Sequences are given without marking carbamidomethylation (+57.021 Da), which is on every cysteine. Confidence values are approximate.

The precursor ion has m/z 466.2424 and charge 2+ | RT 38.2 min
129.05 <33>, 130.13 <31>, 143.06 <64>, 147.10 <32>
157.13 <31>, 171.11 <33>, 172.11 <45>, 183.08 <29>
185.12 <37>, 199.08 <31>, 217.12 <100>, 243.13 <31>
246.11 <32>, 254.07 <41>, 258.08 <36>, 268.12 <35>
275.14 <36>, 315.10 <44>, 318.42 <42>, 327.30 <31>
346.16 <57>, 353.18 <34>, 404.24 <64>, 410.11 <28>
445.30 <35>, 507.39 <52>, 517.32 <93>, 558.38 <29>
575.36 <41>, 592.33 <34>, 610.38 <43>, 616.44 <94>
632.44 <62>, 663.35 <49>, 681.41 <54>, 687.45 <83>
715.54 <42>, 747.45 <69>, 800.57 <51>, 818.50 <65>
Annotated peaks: 747.45 = y6, 818.50 = y7, 632.44 = y5, 315.10 = y2, 185.12 = b2, 157.13 = a2, 410.11 = y7^2
ID: IADFGLCK[+8.0142]
Confidence: 99%
Precursor error: -2.3 ppm
Bonds covered: 4 of 7
Neutral mass: 930.470 Da

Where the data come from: Sample from Homo sapiens. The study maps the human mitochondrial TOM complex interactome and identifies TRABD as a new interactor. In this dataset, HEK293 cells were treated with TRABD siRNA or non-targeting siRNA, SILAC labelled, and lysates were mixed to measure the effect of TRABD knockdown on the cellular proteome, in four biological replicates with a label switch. The sample: strain: HEK293 Flp-In T-REx; material: whole cell lysate; medium: SILAC DMEM high glucose with 10% dialyzed FBS; time: 72 h after siRNA transfection; silac mix: TRABD siRNA versus non-targeting siRNA. The proteins had been digested by trypsin. Fragmentation: HCD; instrument: Orbitrap Ascend. MS2 resolution: low (0.5 m/z tolerance).